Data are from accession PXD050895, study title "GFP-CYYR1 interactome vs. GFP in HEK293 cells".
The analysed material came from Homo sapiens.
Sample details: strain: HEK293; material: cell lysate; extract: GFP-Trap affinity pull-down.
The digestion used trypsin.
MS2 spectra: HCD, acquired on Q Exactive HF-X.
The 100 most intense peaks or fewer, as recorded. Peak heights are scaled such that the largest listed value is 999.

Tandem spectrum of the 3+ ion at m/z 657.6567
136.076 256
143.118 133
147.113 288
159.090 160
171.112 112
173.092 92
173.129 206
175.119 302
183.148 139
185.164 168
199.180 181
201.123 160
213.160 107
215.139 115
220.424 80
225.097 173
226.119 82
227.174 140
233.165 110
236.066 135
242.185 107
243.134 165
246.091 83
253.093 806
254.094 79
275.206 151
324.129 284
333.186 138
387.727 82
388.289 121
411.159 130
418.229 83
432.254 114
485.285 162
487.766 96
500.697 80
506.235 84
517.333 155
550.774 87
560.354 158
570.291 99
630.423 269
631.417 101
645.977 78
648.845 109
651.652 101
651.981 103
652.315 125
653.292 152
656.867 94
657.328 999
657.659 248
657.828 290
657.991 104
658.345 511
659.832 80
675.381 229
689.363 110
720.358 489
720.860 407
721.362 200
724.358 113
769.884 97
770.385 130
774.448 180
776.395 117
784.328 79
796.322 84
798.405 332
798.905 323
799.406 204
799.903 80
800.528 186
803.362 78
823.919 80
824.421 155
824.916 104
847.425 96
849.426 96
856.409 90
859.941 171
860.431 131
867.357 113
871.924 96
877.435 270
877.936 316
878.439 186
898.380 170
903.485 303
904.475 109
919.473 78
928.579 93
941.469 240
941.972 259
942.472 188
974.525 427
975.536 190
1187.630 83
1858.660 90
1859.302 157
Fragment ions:
175.12 y1 +R
333.19 y3 +TG
432.25 y4 +V
560.35 y5 +K
675.38 y6 +D
774.45 y7 +V
387.73 y7^2
903.49 y8 +E
974.53 y9 +A
487.77 y9^2
1187.63 y11 +NV
659.83 y12^2 +M
724.36 y13^2 +Q[Deamidated]
824.42 y15^2 +SI
859.94 y16^2 +A
253.09 b2 +DH
324.13 b3 +A
411.16 b4 +S
653.29 b6 +IQ[Deamidated]
784.33 b7 +M
898.38 b8 +N
919.47 y17-H2O^2
506.24 b5-H2O
225.10 a2
651.65 parent-H2O^3
657.66 parent^3
254.09 b2 13C
651.98 parent-H2O^3 13C
652.32 parent-H2O^3 13C2
657.99 parent^3 13C
824.92 y15^2 13C
975.54 y9 13C
Peptide: DHASIQ[Deamidated]MNVAEVDKVTGR
Posterior probability: 99%
Mods: deamidation on Q6; Elemental formula: C81H135N25O30S; Calculated monoisotopic mass: 1969.9527 Da; Precursor mass error: -2.3 ppm; Cleavages seen: 15 of 17; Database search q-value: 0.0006; Species: Homo sapiens; Measured neutral mass: 1969.948 Da; Residues the ladder does not order: D1-H2, T16-G17